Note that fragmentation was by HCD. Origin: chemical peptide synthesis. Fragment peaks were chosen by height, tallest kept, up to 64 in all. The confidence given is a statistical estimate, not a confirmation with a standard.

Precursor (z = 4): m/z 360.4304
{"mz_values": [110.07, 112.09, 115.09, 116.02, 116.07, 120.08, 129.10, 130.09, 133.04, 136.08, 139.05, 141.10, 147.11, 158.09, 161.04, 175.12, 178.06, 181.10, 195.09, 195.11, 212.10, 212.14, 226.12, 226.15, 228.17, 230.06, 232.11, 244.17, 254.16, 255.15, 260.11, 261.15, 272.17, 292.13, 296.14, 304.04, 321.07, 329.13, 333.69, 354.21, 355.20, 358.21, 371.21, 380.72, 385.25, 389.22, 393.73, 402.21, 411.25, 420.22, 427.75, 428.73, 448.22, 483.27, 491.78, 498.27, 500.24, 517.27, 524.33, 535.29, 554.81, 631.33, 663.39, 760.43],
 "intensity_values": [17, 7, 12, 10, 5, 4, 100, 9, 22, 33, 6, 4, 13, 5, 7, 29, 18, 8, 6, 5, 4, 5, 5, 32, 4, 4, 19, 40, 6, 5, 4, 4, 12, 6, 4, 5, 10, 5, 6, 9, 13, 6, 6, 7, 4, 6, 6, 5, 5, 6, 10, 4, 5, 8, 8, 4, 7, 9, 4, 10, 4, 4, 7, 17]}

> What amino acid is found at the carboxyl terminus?
It is lysine (K).

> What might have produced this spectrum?
MC(cam)C(cam)VKPKYQPK
Confidence: 0.99
Could also be: none close

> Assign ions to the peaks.
147.11 is y1 | 244.17 is y2 | 535.29 is y4 | 663.39 is y5 | 760.43 is y6 | 380.72 is y6++ | 129.10 is y1-H2O | 130.09 is y1-NH3 | 226.15 is y2-H2O | 354.21 is y3-H2O | 355.20 is y3-NH3 | 389.22 is internal PKY | 133.04 is imm. C(cam) | 136.08 is imm. Y